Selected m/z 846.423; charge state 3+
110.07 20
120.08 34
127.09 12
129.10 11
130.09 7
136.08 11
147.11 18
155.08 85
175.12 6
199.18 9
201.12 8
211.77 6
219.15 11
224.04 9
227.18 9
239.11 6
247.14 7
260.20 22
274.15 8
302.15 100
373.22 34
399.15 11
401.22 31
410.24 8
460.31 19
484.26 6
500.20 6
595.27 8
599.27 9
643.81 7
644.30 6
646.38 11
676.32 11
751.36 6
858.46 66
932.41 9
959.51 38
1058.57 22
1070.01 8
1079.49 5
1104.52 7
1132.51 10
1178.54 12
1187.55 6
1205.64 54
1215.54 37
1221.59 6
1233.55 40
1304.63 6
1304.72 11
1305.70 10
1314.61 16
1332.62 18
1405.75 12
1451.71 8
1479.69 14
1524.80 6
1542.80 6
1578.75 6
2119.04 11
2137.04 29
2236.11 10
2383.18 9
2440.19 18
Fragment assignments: b3 (302.15), b2 (155.08), y8 (858.46), y11 (1205.64), b11 (1233.55), y9 (959.51), b11-H2O (1215.54), a4 (373.22), F immonium (120.08), b4 (401.22), y19 (2137.04), y2 (260.20), y10 (1058.57), H immonium (110.07), y4 (460.31), b12 (1332.62), y22 (2440.19), y1 (147.11), b12-H2O (1314.61), b13 (1479.69), a2 (127.09), y13 (1405.75), Y immonium (136.08), y12 (1304.72), PDAD internal (399.15), y6 (646.38), FV-CO internal (219.15), y19-H2O (2119.04), y1-H2O (129.10), y20 (2236.11), b10 (1132.51), PDADTV internal (599.27), y21 (2383.18), VT internal (201.12), a3 (274.15), y1-NH3 (130.09), FV internal (247.14), b5-H2O (484.26), y14-H2O (1524.80), PDADT internal (500.20), b14 (1578.75), HT internal (239.11), a12 (1304.63), y14 (1542.80)
Candidate: PGFVTYDSQHTVFVTPDADTVIK
Assignment confidence: 99%
Modifications: none; Elemental formula: C116H173N27O37; Monoisotopic mass: 2536.2486 Da; Share of listed intensity explained: 86%; Backbone bonds with an ion: 15 of 22; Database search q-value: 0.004; Source protein: Rqc2 homolog RqcH (rqcH, O34693); Location: 544-566; Protein's organism: Bacillus subtilis

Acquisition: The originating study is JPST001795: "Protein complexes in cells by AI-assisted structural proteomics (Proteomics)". Taxon: Bacillus subtilis subsp. subtilis str. 168. In-cell crosslinking mass spectrometry (DSSO crosslinker) and co-fractionation mass spectrometry were combined to identify protein–protein interactions in Bacillus subtilis 168. The interactions were then modelled with AlphaFold-Multimer. A whole-cell label-free proteome of untreated cells was used to estimate protein abundance. Sample conditions: strain: 168. Proteins were digested with trypsin. Tandem mass spectra were obtained on Q Exactive.